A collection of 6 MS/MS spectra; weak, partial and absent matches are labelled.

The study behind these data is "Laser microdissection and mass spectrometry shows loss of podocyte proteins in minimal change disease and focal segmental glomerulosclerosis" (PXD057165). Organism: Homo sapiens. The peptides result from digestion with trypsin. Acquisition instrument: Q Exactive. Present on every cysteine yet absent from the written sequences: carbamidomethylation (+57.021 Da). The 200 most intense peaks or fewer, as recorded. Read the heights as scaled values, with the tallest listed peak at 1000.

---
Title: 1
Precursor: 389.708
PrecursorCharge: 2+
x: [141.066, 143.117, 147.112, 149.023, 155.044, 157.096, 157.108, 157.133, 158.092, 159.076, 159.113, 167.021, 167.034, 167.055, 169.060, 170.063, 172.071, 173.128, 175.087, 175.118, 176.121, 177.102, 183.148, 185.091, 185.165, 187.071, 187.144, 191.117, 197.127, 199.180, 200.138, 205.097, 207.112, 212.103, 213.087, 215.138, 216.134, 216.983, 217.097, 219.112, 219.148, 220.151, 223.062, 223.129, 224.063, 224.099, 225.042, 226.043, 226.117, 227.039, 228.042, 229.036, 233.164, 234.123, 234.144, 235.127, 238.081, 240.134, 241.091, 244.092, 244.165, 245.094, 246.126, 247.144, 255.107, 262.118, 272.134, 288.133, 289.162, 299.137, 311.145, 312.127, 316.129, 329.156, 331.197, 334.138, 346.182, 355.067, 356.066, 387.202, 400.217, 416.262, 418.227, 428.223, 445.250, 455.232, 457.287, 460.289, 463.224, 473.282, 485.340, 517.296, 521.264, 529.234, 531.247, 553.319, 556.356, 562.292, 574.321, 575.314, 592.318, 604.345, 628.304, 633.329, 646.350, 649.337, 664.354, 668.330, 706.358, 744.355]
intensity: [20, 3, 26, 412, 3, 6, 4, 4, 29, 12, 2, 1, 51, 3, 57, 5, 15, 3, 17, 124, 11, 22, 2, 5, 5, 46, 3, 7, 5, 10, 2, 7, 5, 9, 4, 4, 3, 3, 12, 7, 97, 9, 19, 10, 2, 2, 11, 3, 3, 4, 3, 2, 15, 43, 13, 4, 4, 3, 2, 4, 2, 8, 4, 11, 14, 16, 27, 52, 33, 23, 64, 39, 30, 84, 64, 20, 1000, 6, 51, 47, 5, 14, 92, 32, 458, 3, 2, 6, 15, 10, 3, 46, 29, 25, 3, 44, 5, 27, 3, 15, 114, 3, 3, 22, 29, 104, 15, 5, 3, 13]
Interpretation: NFVSPSK
Reliability: 90%
Stretches of unproven order: N1-F2
Fragment ions:
y4+ 418.227
y3+ 331.197
y5+ 517.296
a2+ 234.123
y6-H2O+ 646.350
y1+ 147.112
b2+ 262.118
y2+ 234.144
b2-NH3+ 245.094
y4-H2O+ 400.217
a2+ 13C 235.127
y2-H2O+ 216.134

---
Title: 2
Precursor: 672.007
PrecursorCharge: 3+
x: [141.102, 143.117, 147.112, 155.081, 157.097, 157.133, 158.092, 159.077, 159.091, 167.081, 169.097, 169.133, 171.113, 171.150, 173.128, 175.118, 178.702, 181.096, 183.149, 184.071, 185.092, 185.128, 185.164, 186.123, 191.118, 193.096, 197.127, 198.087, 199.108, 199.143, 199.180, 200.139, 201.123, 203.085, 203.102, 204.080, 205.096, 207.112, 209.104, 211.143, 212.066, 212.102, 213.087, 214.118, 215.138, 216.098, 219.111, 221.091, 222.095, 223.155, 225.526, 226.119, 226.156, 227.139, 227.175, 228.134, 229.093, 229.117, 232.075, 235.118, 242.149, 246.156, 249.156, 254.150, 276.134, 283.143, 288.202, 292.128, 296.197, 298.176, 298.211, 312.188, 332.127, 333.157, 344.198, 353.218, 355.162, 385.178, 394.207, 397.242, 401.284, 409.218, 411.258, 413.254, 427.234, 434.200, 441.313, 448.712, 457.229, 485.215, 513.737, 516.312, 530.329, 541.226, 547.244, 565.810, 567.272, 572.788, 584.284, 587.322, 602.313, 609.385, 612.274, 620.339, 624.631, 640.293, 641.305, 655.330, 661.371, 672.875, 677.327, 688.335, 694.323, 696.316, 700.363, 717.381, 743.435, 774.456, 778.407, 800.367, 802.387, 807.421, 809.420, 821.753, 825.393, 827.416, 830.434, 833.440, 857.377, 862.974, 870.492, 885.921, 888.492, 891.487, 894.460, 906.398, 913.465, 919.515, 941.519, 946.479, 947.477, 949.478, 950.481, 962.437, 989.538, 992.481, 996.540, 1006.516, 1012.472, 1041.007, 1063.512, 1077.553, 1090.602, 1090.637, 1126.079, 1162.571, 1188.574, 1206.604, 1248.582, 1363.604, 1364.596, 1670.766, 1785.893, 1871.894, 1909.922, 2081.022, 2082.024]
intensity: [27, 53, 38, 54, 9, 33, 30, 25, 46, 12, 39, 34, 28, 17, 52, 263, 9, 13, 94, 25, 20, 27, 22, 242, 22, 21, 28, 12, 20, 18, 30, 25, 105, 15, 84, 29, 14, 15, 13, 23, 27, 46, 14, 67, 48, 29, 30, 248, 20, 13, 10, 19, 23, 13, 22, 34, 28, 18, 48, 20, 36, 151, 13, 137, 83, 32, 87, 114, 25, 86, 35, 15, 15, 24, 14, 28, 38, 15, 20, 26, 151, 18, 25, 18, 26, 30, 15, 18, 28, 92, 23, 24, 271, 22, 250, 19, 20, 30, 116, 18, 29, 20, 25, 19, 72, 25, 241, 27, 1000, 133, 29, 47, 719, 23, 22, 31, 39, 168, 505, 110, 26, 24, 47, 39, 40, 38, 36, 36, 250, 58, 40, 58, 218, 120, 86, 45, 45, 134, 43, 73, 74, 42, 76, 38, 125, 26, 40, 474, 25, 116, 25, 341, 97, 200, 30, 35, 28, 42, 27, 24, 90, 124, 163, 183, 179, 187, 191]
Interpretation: NNK(+27.99)DSHSLTTNIMEILR
Reliability: 90%
Protein's organism: Homo sapiens
Stretches of unproven order: D4-L8
Fragment ions:
y5+ 661.371
y4+ 530.329
y1+ 175.118
y7+ 888.492
y6+ 774.456
y15+ 1785.893
y3+ 401.284
y8+ 989.538
y9+ 1090.602
y2+ 288.202
y16++ 950.481
b8-H2O+ 906.398
y7-H2O+ 870.492
y1-NH3+ 158.092
b12++ 677.327
b2+ 229.093
b2-NH3+ 212.066
b11-NH3++ 612.274
b3++ 193.096
b3+ 385.178

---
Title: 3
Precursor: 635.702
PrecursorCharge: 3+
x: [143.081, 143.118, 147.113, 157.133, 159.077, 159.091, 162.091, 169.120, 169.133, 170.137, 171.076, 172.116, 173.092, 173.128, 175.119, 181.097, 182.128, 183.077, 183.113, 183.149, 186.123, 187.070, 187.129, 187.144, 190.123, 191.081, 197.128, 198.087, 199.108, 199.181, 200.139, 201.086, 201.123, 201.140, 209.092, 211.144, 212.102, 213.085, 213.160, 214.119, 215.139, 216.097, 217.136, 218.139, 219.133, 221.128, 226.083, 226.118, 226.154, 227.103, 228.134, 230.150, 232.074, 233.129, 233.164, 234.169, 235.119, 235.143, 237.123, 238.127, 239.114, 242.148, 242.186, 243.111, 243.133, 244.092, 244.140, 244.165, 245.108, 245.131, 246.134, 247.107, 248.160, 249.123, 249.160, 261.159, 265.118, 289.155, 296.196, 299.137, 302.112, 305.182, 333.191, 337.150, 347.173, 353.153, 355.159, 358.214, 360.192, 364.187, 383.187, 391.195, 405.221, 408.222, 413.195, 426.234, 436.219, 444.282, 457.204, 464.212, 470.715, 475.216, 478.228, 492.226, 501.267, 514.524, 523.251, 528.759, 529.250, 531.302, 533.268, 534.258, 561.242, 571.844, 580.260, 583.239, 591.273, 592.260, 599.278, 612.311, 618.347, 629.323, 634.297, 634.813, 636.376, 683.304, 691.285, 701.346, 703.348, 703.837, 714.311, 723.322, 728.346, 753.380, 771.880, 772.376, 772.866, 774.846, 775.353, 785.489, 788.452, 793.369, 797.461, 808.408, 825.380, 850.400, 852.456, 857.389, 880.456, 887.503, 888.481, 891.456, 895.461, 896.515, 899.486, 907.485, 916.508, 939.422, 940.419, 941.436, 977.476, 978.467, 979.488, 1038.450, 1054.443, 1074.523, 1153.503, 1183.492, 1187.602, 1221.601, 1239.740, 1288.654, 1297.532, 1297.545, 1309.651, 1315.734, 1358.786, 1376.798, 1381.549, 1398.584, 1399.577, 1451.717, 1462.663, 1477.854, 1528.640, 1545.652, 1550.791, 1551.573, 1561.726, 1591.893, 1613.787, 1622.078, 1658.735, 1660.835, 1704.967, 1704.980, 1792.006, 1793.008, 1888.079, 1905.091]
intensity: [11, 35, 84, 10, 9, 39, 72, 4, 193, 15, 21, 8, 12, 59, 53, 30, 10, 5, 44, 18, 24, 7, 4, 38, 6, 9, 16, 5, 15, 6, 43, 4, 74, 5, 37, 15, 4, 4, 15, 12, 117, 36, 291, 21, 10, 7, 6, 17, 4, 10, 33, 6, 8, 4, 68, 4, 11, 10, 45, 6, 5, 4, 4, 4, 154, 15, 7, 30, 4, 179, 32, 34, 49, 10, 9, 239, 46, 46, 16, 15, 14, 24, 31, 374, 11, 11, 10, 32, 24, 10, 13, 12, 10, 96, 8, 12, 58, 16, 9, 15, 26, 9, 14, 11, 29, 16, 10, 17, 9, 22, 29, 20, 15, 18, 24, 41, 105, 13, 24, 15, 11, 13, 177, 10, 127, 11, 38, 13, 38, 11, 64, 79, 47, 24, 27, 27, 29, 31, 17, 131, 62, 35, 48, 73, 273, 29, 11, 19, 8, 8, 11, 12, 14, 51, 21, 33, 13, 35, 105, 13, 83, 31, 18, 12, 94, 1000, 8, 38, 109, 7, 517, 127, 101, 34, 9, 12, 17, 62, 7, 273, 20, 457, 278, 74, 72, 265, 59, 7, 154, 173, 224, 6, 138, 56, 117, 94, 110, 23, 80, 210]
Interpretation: LSINTHPSQK(+14.02)PLSITVR
Reliability: 85%
Protein's organism: Homo sapiens
Stretches of unproven order: S8-K10, P11-V16
Fragment ions:
y11+ 1239.740
prec+ 1905.091
y14+ 1591.893
y7+ 785.489
y16+ 1792.006
y15+ 1704.980
y13+ 1477.854
b2+ 201.123
y12+ 1376.798
a2+ 173.128
y1+ 175.119
y16++ 896.515
b2-H2O+ 183.113
y16+ 13C 1793.008
y14+++ 531.302
y10++ 571.844
y12-H2O+ 1358.786
b3-H2O+ 296.196
y16-H2O++ 887.503

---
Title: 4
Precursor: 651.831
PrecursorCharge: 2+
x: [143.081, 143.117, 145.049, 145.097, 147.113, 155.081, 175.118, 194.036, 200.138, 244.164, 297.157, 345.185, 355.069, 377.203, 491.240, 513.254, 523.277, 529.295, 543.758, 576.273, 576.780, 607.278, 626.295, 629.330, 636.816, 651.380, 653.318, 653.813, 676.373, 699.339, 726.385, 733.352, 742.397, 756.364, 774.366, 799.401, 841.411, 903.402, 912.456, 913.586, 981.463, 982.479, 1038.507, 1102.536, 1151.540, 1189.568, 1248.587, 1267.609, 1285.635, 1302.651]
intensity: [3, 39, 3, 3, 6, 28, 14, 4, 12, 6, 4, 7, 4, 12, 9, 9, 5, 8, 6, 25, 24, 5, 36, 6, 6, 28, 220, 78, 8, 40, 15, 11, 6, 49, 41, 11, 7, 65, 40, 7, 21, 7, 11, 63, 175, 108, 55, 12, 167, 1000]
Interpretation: LSGK(+14.02)EFNHNSR
Reliability: 85%
Protein's organism: Homo sapiens
Stretches of unproven order: G3-K4, F6-N7, H8-S10
Fragment ions:
prec+ 1302.651
y10+ 1189.568
y7+ 903.402
y9+ 1102.536
y6+ 774.366
y1+ 175.118
y4+ 513.254
b5+ 529.295

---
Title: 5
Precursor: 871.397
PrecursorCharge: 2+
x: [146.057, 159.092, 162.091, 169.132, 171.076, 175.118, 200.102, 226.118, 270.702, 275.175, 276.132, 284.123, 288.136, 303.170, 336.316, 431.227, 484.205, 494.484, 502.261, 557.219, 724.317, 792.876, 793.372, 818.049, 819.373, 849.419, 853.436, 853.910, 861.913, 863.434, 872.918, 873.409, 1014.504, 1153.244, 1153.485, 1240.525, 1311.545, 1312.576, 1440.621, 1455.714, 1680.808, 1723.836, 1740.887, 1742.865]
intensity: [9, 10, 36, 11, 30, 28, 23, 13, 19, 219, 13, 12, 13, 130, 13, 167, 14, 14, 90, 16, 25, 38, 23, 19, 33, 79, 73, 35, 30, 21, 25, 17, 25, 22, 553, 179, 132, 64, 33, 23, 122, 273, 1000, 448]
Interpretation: (+26.02)-LYQASPADSGEYVCR
Reliability: 40%
Fragment ions:
y10+ 1153.485
a2+ 275.175
y11+ 1240.525
b3+ 431.227
y12+ 1311.545
b2+ 303.170
b4+ 502.261
y1+ 175.118
int. PADSGE 557.219
y8-H2O++ 484.205
int. PAD 284.123

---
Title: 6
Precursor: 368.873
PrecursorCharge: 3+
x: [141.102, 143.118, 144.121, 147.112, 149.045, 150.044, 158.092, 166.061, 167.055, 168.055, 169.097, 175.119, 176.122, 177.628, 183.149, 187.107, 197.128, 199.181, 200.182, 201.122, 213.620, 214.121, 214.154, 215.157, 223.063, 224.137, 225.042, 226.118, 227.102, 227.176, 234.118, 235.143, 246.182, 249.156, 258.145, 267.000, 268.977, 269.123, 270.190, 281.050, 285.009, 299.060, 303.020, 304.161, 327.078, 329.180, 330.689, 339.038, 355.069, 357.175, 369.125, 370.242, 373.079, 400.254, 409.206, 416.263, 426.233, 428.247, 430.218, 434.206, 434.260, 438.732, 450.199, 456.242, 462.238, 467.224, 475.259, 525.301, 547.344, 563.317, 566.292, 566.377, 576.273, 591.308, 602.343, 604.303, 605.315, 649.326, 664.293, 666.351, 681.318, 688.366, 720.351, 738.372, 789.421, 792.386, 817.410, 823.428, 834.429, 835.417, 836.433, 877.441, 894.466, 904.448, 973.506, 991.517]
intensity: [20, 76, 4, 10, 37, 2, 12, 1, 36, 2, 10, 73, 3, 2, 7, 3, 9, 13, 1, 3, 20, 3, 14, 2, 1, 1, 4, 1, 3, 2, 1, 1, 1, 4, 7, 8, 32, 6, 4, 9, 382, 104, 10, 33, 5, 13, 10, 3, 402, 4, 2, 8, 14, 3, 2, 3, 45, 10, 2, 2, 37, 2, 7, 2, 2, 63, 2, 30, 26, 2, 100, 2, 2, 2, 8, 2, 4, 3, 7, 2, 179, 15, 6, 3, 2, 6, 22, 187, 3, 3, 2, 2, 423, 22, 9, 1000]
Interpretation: LPAK(+14.02)DVYER
Reliability: 90%
Protein's organism: Homo sapiens
Stretches of unproven order: none
Fragment ions:
y8+ 991.517
y7+ 894.466
y6+ 823.428
y5+ 681.318
y4+ 566.292
y1+ 175.119
y3+ 467.224
int. PAK(+14.02)D 426.233
y2+ 304.161
int. PAK(+14.02)DV 525.301
int. PA-CO 141.102
int. PAK(+14.02)DVY 688.366
int. AK(+14.02) 214.154
int. AK(+14.02)D 329.180
y1-NH3+ 158.092
int. AK(+14.02)DV 428.247
int. PA 169.097
y8-H2O+ 973.506
int. K(+14.02)D 258.145
a2+ 183.149
y5-NH3+ 664.293
y3-NH3+ 450.199
y1+ 13C 176.122
y7-H2O++ 438.732
y7-NH3+ 877.441
int. AK(+14.02) 13C 215.157
y3++ 234.118